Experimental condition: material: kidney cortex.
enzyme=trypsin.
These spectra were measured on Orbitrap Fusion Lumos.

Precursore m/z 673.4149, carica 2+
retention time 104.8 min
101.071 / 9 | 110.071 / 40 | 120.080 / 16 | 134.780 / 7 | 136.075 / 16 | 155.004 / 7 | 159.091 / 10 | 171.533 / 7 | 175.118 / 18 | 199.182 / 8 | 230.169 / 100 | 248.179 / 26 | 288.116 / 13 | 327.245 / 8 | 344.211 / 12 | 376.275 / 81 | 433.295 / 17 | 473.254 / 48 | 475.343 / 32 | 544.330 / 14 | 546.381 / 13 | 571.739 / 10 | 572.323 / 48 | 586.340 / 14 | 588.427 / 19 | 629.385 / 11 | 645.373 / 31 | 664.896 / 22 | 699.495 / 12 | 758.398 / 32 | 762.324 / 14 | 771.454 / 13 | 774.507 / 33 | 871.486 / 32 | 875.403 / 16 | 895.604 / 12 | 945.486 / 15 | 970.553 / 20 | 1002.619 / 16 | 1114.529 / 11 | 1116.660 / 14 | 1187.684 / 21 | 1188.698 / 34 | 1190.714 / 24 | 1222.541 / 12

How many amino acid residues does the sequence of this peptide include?
It has 7 residues.

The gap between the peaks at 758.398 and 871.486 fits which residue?
Spacing 113.088 -> leucine or isoleucine (L/I), residue mass 113.084.

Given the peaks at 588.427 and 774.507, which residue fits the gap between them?
The gap is 186.080, which matches tryptophan (W), residue mass 186.079.

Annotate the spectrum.
376.275,y1
475.343,y2
588.427,y3
774.507,y4
1002.619,y6
344.211,b1
473.254,b2
572.323,b3
758.398,b4
871.486,b5
970.553,b6
544.330,a3
664.896,p-NH3++
159.091,W immonium
230.169,whole tag

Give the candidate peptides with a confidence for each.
{"[+229.1629]-NEVWLVK[+229.1629]": "almost certain, 99%"}

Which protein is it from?
Heme-binding protein 1 (HEBP1, A0ABI7ZAW6), residues 258 to 264.

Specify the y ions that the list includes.
y1, y2, y3, y4 and y6.